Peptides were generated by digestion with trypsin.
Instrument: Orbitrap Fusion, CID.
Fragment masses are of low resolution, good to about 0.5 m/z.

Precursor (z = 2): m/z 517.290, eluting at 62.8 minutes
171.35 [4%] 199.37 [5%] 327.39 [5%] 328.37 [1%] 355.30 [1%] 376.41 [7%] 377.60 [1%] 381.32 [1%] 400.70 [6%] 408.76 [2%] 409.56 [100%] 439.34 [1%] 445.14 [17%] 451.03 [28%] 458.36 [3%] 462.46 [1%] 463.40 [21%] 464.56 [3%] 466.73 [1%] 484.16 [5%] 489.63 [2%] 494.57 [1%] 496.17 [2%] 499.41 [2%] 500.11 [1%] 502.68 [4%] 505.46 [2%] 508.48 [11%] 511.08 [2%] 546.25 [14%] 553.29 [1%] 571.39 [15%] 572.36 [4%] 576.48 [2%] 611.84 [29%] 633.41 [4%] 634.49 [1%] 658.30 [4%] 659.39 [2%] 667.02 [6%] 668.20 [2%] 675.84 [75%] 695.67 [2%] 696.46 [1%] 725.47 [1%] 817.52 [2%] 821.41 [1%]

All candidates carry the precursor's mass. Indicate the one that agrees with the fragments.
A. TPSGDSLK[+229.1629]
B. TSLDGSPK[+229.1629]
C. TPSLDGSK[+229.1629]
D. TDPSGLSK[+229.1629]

Best fit: D

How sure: confident
Fragment annotation: 376.41 [y1+], 463.40 [y2+], 576.48 [y3+], 633.41 [y4+], 409.56 [y6++], 458.36 [b5+], 571.39 [b6+], 658.30 [b7+], 508.48 [precursor-H2O++], 377.60 [y1+ 13C], 464.56 [y2+ 13C], 572.36 [b6+ 13C], 634.49 [y4+ 13C], 659.39 [b7+ 13C]